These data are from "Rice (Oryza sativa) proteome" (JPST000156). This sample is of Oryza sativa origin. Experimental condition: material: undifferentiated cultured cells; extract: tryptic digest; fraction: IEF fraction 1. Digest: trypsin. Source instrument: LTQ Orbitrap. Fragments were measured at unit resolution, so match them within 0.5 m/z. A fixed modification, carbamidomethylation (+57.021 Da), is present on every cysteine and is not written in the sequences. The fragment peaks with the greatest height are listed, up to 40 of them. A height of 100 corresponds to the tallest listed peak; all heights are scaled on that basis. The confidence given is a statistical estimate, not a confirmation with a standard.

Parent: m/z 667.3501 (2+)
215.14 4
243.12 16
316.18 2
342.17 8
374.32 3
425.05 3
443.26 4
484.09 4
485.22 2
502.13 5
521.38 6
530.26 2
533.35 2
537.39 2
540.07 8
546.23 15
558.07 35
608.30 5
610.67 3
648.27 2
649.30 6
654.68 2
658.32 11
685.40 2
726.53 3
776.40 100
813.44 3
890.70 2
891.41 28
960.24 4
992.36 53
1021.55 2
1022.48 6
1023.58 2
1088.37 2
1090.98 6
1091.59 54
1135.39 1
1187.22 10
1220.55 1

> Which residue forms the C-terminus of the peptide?
Lysine [K].

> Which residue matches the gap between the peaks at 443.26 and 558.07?
With a residue mass of 115.03, aspartate (D) matches the gap of 114.81.

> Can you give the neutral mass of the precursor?
1332.686 Da, which is the difference m/z − 1.00728 multiplied by 2.

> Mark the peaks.
215.14 a2, 243.12 b2, 342.17 b3, 374.32 y3, 425.05 b4-H2O, 443.26 b4, 521.38 y4, 530.26 a5, 537.39 y10-H2O^2+, 540.07 b5-H2O, 546.23 y10^2+, 558.07 b5, 608.30 y5, 610.67 y11^2+, 658.32 p-H2O^2+, 726.53 b7, 776.40 y7, 813.44 b8, 891.41 y8, 960.24 b9, 992.36 y9, 1088.37 b10, 1091.59 y10, 1187.22 b11

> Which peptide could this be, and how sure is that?
IEVTDPASFQVK
Match probability: 99%
Next best: -